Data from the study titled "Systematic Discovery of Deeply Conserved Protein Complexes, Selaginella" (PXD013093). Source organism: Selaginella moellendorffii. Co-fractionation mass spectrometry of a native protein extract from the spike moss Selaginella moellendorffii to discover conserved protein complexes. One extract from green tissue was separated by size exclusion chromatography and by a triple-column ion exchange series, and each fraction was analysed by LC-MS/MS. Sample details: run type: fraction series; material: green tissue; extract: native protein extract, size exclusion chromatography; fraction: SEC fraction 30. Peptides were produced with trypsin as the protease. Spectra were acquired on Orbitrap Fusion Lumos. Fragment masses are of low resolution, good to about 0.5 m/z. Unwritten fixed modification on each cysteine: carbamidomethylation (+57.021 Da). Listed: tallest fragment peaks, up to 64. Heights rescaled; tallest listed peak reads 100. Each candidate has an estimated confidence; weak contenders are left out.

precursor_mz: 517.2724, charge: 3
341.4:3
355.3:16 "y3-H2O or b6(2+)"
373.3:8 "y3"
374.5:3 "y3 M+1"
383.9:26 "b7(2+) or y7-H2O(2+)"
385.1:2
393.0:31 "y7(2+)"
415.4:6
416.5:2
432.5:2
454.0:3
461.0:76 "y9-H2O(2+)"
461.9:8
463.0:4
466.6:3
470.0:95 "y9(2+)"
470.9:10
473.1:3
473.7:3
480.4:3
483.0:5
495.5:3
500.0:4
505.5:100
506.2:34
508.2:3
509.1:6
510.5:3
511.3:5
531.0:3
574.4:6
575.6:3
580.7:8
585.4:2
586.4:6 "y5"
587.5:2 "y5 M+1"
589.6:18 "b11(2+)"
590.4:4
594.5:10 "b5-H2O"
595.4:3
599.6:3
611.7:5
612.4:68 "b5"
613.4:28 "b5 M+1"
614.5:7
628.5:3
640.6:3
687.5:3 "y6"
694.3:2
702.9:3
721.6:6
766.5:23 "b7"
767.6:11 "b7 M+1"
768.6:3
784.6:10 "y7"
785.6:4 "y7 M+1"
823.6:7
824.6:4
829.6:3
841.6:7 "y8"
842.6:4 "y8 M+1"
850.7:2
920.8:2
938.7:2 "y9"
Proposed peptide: N(deam)HLFVPGPTNVPEK
Conf.: 70%
Neutral mass: 1548.795 Da